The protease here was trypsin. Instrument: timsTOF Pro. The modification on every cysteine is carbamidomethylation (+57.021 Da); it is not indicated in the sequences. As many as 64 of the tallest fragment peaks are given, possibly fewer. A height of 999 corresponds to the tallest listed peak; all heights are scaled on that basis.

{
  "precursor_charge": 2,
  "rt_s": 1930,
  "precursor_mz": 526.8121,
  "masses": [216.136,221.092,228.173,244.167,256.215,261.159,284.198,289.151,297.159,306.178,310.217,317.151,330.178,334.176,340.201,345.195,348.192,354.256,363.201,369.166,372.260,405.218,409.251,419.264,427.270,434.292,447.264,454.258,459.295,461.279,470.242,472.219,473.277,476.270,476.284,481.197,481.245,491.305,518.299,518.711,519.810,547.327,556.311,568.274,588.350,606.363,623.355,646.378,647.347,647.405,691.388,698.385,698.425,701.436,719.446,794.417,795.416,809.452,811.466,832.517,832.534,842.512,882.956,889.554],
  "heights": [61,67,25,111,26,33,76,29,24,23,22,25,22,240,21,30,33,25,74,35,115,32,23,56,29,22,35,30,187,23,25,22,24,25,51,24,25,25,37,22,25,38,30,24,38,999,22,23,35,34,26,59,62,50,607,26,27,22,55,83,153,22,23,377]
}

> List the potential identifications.
YGLIFSKPK, probability 99%

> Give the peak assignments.
y5 at 606.363, y6 at 719.446, y8 at 889.554, b3 at 334.176, y4 at 459.295, y7 at 832.534, y3 at 372.260, y2 at 244.167, int(GLI) at 284.198, int(FSK) at 363.201, b2 at 221.092, int(SK) at 216.136, a4 at 419.264, int(IFSK) at 476.284, y6-H2O at 701.436, y5-H2O at 588.350, p-NH3 2+ at 518.299, b4 at 447.264, int(IF) at 261.159, int(IFS) at 348.192, int(FSK-H2O) at 345.195, a3 at 306.178, int(LIFS) at 461.279, b7 at 809.452